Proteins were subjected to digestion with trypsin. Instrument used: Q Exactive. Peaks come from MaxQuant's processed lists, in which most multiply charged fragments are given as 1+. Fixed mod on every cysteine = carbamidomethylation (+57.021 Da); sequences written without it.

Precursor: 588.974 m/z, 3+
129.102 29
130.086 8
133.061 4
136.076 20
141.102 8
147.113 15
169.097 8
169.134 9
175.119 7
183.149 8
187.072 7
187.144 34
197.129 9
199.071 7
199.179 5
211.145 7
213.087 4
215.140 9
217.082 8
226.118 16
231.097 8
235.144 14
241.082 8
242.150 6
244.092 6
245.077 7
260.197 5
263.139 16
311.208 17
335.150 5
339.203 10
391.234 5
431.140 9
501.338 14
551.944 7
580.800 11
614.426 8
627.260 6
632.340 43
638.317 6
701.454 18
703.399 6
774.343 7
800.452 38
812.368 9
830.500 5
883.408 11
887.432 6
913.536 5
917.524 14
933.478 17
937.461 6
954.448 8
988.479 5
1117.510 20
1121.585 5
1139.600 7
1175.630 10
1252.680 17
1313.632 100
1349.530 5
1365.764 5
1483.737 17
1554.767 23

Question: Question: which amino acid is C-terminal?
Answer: That is arginine (R).

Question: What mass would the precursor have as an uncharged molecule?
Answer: Subtract 1.00728 from the m/z and multiply the result by 3: 1763.900 Da.

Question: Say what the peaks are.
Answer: y1 +R = 175.12; y2 +C = 335.15; y4 +YE = 627.26; y6 +GK = 812.37; y7 +A = 883.41; y8 +A = 954.45; y9 +Y = 1117.51; y11 +PV = 1313.63; y13 +GI = 1483.74; y14 +A = 1554.77; b2 +LP = 211.15; b4 +AG = 339.20; a2 = 183.15; a4 = 311.21; internal PAG = 226.12; internal AGI = 242.15; Y immonium = 136.08

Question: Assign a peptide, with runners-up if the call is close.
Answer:
  LPAGIPVYAAGKYECR (prob. 0.99)

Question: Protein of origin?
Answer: Uncharacterized protein (NEMVEDRAFT_v1g236748, A7RYG0), residues 79 to 94.

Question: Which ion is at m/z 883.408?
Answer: The peak at m/z 883.408 belongs to y7, i.e. the last 7 residues (AGKYECR), charge 1+.

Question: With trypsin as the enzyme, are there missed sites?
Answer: 1; cleavage was missed after K12.